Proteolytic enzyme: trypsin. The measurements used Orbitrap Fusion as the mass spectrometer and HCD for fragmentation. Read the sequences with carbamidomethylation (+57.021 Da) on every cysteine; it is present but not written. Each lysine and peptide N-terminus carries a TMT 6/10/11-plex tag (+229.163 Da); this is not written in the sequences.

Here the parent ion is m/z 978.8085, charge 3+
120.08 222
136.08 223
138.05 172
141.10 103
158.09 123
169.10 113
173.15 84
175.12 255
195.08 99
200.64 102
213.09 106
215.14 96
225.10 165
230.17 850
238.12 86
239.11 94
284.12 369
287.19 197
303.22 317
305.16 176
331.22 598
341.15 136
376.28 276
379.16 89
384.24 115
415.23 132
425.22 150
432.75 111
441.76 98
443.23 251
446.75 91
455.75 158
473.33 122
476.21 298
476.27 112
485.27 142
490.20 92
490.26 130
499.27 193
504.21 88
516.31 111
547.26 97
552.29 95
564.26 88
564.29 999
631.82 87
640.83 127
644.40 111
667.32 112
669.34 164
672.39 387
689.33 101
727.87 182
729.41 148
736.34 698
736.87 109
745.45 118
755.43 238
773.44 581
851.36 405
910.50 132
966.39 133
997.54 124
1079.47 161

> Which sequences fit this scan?
TPPFTHSPADGYILELDDGDGGQFR
Conf.: secure, 99%

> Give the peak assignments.
120.08 = immonium F, 136.08 = immonium Y, 141.10 = int PA-CO, 158.09 = y1-NH3, 169.10 = int PA, 175.12 = y1, 225.10 = int HS, 230.17 = intact tag, 239.11 = int TH, 284.12 = int PAD, 303.22 = a1, 305.16 = y2-NH3, 331.22 = b1, 341.15 = int PADG, 443.23 = int PPFT, 446.75 = b6-H2O++, 455.75 = b6++, 490.26 = b7-H2O++, 499.27 = b7++, 504.21 = int PADGY, 547.26 = y5-NH3, 564.29 = y5, 631.82 = b10-H2O++, 640.83 = b10++, 644.40 = a4, 667.32 = int PPFTHS, 669.34 = b11++, 672.39 = b4, 736.34 = y7, 745.45 = a5, 755.43 = b5-H2O, 773.44 = b5, 851.36 = y8, 910.50 = b6, 966.39 = y9, 997.54 = b7, 1079.47 = y10

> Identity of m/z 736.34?
Peak at m/z 736.34, assigned y7: the last 7 residues (GDGGQFR), charge 1+.

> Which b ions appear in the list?
b1, b4, b5, b6, b7, b10 and b11.